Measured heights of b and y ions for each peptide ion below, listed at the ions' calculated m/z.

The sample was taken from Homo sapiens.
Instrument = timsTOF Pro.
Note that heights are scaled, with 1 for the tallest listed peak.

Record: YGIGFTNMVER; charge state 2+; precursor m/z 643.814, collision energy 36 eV
<peaks>
mz 334.176 intensity 0.686 = b3
mz 648.313 intensity 0.918 = y5
mz 749.361 intensity 0.640 = y6
mz 896.429 intensity 1.000 = y7
mz 953.451 intensity 0.779 = y8
mz 1123.556 intensity 0.500 = y10
</peaks>

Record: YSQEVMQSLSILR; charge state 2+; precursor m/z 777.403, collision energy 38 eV
<peaks>
mz 288.203 intensity 0.242 = y2
mz 401.287 intensity 0.338 = y3
mz 488.319 intensity 0.306 = y4
mz 508.204 intensity 0.420 = b4
mz 601.403 intensity 0.196 = y5
mz 607.272 intensity 0.288 = b5
mz 688.435 intensity 0.452 = y6
mz 816.494 intensity 0.333 = y7
mz 947.534 intensity 0.233 = y8
mz 953.403 intensity 0.324 = b8
mz 1046.603 intensity 0.521 = y9
mz 1175.645 intensity 1.000 = y10
mz 1303.704 intensity 0.041 = y11
</peaks>

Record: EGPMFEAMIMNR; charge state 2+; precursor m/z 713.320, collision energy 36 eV
<peaks>
mz 284.124 intensity 0.455 = b3
mz 415.165 intensity 0.839 = b4
mz 420.202 intensity 0.893 = y3
mz 533.286 intensity 0.455 = y4
mz 664.327 intensity 0.473 = y5
mz 735.364 intensity 0.696 = y6
mz 864.407 intensity 1.000 = y7
mz 893.353 intensity 0.500 = b8
mz 1011.475 intensity 0.366 = y8
mz 1142.516 intensity 0.259 = y9
</peaks>

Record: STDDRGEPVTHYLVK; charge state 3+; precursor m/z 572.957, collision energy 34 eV
<peaks>
mz 359.265 intensity 0.540 = y3
mz 419.141 intensity 0.708 = b4
mz 598.271 intensity 0.478 = b11 2+
mz 659.388 intensity 0.371 = y5
mz 679.802 intensity 1.000 = b12 2+
mz 736.344 intensity 0.528 = b13 2+
mz 760.435 intensity 0.320 = y6
mz 761.306 intensity 0.540 = b7
mz 785.878 intensity 0.522 = b14 2+
mz 815.415 intensity 0.371 = y14 2+
mz 859.504 intensity 0.135 = y7
mz 957.427 intensity 0.292 = b9
mz 1058.475 intensity 0.141 = b10
</peaks>

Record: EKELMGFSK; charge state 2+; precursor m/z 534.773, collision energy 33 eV
<peaks>
mz 234.145 intensity 0.895 = y2
mz 381.213 intensity 0.518 = y3
mz 387.187 intensity 0.667 = b3
mz 438.235 intensity 0.974 = y4
mz 569.275 intensity 0.947 = y5
mz 682.359 intensity 0.491 = y6
mz 811.402 intensity 1.000 = y7
</peaks>

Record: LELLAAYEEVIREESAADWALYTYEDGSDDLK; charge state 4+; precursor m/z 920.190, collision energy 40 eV
<peaks>
mz 356.218 intensity 0.435 = b3
mz 521.222 intensity 0.740 = y9 2+
mz 611.376 intensity 0.832 = b6
mz 634.304 intensity 0.565 = y6
mz 653.278 intensity 0.527 = y11 2+
mz 749.331 intensity 0.496 = y7
mz 878.374 intensity 0.183 = y8
mz 1002.002 intensity 0.069 = b18 2+
mz 1041.437 intensity 1.000 = y9
mz 1142.485 intensity 0.397 = y10
mz 1244.677 intensity 0.412 = b11
mz 1305.548 intensity 0.351 = y11
</peaks>

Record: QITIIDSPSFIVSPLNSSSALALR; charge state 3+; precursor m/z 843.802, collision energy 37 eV
<peaks>
mz 456.282 intensity 0.541 = b4
mz 472.324 intensity 1.000 = y4
mz 543.361 intensity 0.578 = y5
mz 564.822 intensity 0.778 = y11 2+
mz 569.366 intensity 0.148 = b5
mz 608.338 intensity 0.437 = y12 2+
mz 630.393 intensity 0.415 = y6
mz 657.872 intensity 0.163 = y13 2+
mz 684.393 intensity 0.415 = b6
mz 717.425 intensity 0.319 = y7
mz 771.425 intensity 0.341 = b7
mz 804.457 intensity 0.504 = y8
mz 918.500 intensity 0.319 = y9
mz 923.507 intensity 0.778 = y18 2+
mz 955.509 intensity 0.341 = b9
mz 1031.584 intensity 0.459 = y10
mz 1102.578 intensity 0.563 = b10
mz 1128.637 intensity 0.563 = y11
mz 1215.662 intensity 0.407 = b11
mz 1215.669 intensity 0.593 = y12
mz 1314.730 intensity 0.393 = b12
mz 1314.738 intensity 0.067 = y13
</peaks>

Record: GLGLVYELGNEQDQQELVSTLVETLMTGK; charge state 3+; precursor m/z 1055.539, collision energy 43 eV
<peaks>
mz 305.182 intensity 0.333 = y3
mz 341.218 intensity 0.374 = b4
mz 436.222 intensity 0.398 = y4
mz 440.287 intensity 0.601 = b5
mz 496.278 intensity 0.321 = y9 2+
mz 549.307 intensity 0.472 = y5
mz 590.318 intensity 0.403 = y11 2+
mz 603.350 intensity 0.317 = b6
mz 639.852 intensity 0.423 = y12 2+
mz 650.354 intensity 0.366 = y6
mz 696.394 intensity 0.398 = y13 2+
mz 732.393 intensity 0.655 = b7
mz 779.397 intensity 0.358 = y7
mz 845.477 intensity 0.468 = b8
mz 878.465 intensity 1.000 = y8
mz 902.498 intensity 0.236 = b9
mz 946.488 intensity 0.252 = y17 2+
mz 991.549 intensity 0.845 = y9
mz 1010.517 intensity 0.102 = y18 2+
mz 1016.541 intensity 0.146 = b10
mz 1075.038 intensity 0.512 = y19 2+
mz 1092.597 intensity 0.415 = y10
mz 1132.060 intensity 0.280 = y20 2+
mz 1145.584 intensity 0.614 = b11
mz 1160.570 intensity 0.455 = y21 2+
mz 1179.629 intensity 0.626 = y11
mz 1217.113 intensity 0.220 = y22 2+
mz 1273.642 intensity 0.280 = b12
mz 1278.697 intensity 0.037 = y12
mz 1388.669 intensity 0.199 = b13
mz 1391.781 intensity 0.337 = y13
mz 1648.883 intensity 0.150 = y15
</peaks>

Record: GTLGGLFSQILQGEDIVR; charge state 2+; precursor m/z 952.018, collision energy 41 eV
<peaks>
mz 272.160 intensity 0.245 = b3
mz 274.187 intensity 0.220 = y2
mz 329.182 intensity 0.198 = b4
mz 386.203 intensity 0.154 = b5
mz 387.271 intensity 0.224 = y3
mz 499.287 intensity 0.420 = b6
mz 502.298 intensity 0.380 = y4
mz 631.341 intensity 0.116 = y5
mz 646.356 intensity 0.644 = b7
mz 688.362 intensity 1.000 = y6
mz 733.388 intensity 0.067 = b8
mz 816.421 intensity 0.682 = y7
mz 861.446 intensity 0.100 = b9
mz 929.505 intensity 0.586 = y8
mz 974.531 intensity 0.306 = b10
mz 1042.589 intensity 0.304 = y9
mz 1087.615 intensity 0.297 = b11
mz 1170.648 intensity 0.166 = y10
mz 1215.673 intensity 0.170 = b12
mz 1257.680 intensity 0.295 = y11
mz 1272.695 intensity 0.075 = b13
mz 1401.737 intensity 0.019 = b14
mz 1404.748 intensity 0.098 = y12
mz 1516.764 intensity 0.168 = b15
mz 1517.832 intensity 0.094 = y13
mz 1574.854 intensity 0.094 = y14
</peaks>